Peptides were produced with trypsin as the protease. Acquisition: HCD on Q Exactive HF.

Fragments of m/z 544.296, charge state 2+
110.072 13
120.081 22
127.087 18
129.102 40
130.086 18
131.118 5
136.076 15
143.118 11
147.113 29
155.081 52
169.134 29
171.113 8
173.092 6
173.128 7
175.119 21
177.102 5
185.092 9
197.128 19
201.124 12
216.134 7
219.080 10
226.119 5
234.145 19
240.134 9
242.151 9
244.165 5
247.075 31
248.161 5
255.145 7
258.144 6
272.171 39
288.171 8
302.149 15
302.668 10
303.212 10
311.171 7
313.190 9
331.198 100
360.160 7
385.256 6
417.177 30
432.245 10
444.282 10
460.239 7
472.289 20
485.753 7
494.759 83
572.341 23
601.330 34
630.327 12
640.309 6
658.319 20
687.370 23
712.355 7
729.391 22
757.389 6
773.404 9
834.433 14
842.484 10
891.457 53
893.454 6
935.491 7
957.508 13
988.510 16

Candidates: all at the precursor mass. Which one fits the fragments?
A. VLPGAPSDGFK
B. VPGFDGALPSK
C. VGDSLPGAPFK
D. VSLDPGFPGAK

B, which is VPGFDGALPSK. b and y ions matched in the spectrum: 3 for A, 12 for B, 3 for C and 3 for D.

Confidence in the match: firm
Assignments: 120.081 is imm F, 127.087 is internal-PG-CO, 129.102 is y1-H2O, 130.086 is y1-NH3, 147.113 is y1, 155.081 is internal-PG, 169.134 is a2, 185.092 is internal-PS, 197.128 is b2, 216.134 is y2-H2O, 234.145 is y2, 242.151 is internal-GAL, 302.149 is internal-PGF, 313.190 is y3-H2O, 331.198 is y3, 417.177 is internal-PGFD, 444.282 is y4, 485.753 is y10-H2O²⁺, 494.759 is y10²⁺, 572.341 is y6, 687.370 is y7, 729.391 is a8, 757.389 is b8, 834.433 is y8, 891.457 is y9, 988.510 is y10